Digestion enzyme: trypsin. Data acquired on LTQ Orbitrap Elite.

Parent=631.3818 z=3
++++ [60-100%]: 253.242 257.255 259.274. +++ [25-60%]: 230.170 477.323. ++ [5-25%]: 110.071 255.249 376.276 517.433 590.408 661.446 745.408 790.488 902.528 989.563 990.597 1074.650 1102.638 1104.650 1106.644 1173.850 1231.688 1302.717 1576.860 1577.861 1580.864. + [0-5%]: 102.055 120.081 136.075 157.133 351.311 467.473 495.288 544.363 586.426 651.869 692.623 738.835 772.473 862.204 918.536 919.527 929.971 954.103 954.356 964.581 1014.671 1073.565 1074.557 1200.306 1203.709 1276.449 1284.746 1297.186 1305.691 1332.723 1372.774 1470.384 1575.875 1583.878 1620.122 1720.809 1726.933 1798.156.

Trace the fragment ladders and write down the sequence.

For precursor m/z 631.3818 and charge 3+: neutral mass 1891.124 Da.

Take water plus a proton (19.018) as the start and read the y series from the C-terminus:
y1 376.276: +357.258 = K(+229.16)
y2 477.323: +101.047 = T
y3 590.408: +113.085 = L/I
y4 661.446: +71.038 = A
y5 790.488: +129.042 = E
y7 990.597: +200.109 = perhaps L/I + S, or T + V (order unknown)
y 1305.691: +315.094 = a stretch that the mass alone does not identify
Last y -> MH+ (whole peptide): 586.44 = K(+229.16) with the terminal +229.16

Start at 1.007 (a proton) and follow the b series from the N-terminus:
b 902.528: +901.521 = a stretch that the mass alone does not identify
b 989.563: +87.035 = S
b 1102.638: +113.075 = L/I
b 1231.688: +129.050 = E
b 1302.717: +71.029 = A
From the final b ion to the full peptide (MH+, water subtracted): 571.40 = a stretch that the mass alone does not identify

Result: [TMT6plex]-K[TMT6plex]<315.094>SLEALTK[TMT6plex], incomplete where a mass is shown. Each L may be isoleucine.

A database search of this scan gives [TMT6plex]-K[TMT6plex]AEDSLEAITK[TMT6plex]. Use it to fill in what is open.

The gap of 315.094 is AED, calculated 315.107.
The whole peptide comes to 1891.123 Da, against 1891.124 measured.

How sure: 99%
Fragment ions:
- 102.055: Imm-E
- 230.170: tag ion
- 376.276: y1+
- 477.323: y2+
- 495.288: b5++
- 590.408: y3+
- 651.869: b8++
- 661.446: y4+
- 772.473: y5-H2O+
- 790.488: y5+
- 902.528: b4+
- 989.563: b5+
- 990.597: y7+
- 1074.650: a6+
- 1102.638: b6+
- 1231.688: b7+
- 1302.717: b8+
- 1305.691: y10+